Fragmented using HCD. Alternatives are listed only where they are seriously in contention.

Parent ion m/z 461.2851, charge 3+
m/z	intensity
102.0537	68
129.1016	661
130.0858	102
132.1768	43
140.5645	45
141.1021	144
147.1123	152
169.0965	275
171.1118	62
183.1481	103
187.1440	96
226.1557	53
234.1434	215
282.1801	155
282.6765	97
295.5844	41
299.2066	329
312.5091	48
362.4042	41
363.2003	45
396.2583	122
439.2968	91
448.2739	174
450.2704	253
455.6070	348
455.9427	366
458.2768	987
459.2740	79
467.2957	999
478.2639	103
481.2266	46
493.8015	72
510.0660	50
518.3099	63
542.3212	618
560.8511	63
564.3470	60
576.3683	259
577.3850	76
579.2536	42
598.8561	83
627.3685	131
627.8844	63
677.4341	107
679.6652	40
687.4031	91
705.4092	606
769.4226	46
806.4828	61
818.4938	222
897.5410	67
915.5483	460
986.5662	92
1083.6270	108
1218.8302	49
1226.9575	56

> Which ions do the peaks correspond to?
147.1123: y1+ +K
234.1434: y2+ +S
448.2739: y4+ +TI
576.3683: y5+ +K
705.4092: y6+ +E
818.4938: y7+ +I
915.5483: y8+ +P
458.2768: y8++
1083.6270: y10+ +PA
542.3212: y10++
627.3685: y12++ +GL
299.2066: b3+ +KGL
396.2583: b4+ +P
467.2957: b5+ +A
564.3470: b6+ +P
282.6765: b6++
677.4341: b7+ +I
518.3099: b10++ +EKT
129.1016: y1-H2O+
130.0858: y1-NH3+
687.4031: y6-H2O+
897.5410: y8-H2O+
169.0965: b2-NH3+
282.1801: b3-NH3+
141.1021: b3-H2O++
450.2704: b5-NH3+
459.2740: b9-NH3++
439.2968: a5+
455.6070: p-NH3+++
171.1118: internal GL
102.0537: immonium E
455.9427: p-NH3+++ iso1

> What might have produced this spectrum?
KGLPAPIEKTISK
Probability correct: 99%
Not ruled out: n/a